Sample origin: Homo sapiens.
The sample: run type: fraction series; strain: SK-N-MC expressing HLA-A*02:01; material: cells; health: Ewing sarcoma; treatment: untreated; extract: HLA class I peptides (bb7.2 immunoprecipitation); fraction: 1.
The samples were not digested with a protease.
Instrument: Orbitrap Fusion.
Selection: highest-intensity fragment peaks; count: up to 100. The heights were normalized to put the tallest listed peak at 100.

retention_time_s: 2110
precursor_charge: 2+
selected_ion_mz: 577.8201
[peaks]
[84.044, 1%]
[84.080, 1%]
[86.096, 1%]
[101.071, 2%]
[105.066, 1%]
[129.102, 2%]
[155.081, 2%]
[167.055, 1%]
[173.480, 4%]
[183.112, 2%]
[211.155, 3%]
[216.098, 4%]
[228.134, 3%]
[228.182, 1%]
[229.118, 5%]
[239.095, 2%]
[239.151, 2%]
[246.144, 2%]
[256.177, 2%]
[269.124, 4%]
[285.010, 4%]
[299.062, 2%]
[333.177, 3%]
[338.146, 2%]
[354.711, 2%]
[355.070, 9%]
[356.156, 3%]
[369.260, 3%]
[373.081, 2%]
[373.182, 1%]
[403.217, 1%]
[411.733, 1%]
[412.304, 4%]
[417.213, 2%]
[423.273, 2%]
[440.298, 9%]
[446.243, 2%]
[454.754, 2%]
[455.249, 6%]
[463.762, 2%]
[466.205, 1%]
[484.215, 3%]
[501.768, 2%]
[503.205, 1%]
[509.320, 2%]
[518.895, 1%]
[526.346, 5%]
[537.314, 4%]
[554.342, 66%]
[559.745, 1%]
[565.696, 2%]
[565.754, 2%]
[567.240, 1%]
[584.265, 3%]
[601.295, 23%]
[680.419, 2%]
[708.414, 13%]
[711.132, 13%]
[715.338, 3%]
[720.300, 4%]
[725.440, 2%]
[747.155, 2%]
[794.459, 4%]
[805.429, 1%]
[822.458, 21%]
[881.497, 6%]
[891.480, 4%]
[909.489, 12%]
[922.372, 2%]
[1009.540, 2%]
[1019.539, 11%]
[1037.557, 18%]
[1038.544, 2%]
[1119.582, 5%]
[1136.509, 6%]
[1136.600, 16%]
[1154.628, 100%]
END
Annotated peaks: 246.144: y(2) +QV, 333.177: y(3) +S, 601.295: y(6) +PGN, 715.338: y(7) +N, 256.177: b(2) +RV, 369.260: b(3) +L, 440.298: b(4) +A, 554.342: b(5) +N, 708.414: b(7) +PG, 354.711: b(7)²⁺, 822.458: b(8) +N, 411.733: b(8)²⁺, 909.489: b(9) +S, 455.249: b(9)²⁺, 1037.557: b(10) +Q, 228.134: y(2)-H2O, 229.118: y(2)-NH3, 584.265: y(6)-NH3, 239.151: b(2)-NH3, 423.273: b(4)-NH3, 537.314: b(5)-NH3, 805.429: b(8)-NH3, 403.217: b(8)-NH3²⁺, 891.480: b(9)-H2O, 446.243: b(9)-H2O²⁺, 1019.539: b(10)-H2O, 228.182: a(2), 412.304: a(4), 526.346: a(5), 680.419: a(7), 794.459: a(8), 881.497: a(9), 1154.628: p, 155.081: int. PG, 216.098: int. SQ, 269.124: int. NPG, 356.156: int. PGNS, 484.215: int. PGNSQ, 84.044: immonium Q-NH3, 86.096: immonium L/I, 101.071: immonium Q
Sequence: RVLANPGNSQV (99%)
Modified residues: none
Formula: C48H83N17O16
Monoisotopic mass: 1153.6204 Da
Precursor error: +4.6 ppm
Backbone bonds with an ion: 8 of 10
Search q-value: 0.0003
Protein's organism: Homo sapiens
Precursor neutral mass: 1153.626 Da
Order taken from the database: R1-V2, P6-G7